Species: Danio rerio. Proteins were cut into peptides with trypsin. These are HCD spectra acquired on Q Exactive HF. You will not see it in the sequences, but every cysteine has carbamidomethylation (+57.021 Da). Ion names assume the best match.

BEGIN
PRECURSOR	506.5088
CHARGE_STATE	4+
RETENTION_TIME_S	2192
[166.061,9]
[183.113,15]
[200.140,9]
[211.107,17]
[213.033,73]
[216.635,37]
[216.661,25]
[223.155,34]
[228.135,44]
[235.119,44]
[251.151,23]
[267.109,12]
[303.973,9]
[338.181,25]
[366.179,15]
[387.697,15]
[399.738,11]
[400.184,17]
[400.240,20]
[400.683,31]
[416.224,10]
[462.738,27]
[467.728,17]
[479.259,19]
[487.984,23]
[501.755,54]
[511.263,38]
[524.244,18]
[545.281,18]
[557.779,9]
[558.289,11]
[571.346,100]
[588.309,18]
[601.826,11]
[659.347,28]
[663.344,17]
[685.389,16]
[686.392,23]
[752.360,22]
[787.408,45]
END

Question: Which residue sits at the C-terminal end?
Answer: Arginine (R).

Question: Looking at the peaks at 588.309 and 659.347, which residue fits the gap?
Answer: The match is alanine (A): gap 71.038, residue mass 71.037.

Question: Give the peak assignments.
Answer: y4 416.224; y6 588.309; y7 659.347; y8 787.408; y9++ 462.738; y10++ 511.263; b2 251.151; b4 479.259; b7++ 387.697; b9++ 501.755; a2 223.155

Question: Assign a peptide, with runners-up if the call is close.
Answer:
1) HILDTHGLDPHQATASGPR - 99%

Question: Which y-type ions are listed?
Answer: y4, y6, y7, y8, y9 and y10.

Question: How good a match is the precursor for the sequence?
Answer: Calculated m/z: 506.5081; error: +1.5 ppm.

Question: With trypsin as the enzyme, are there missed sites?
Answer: No, none.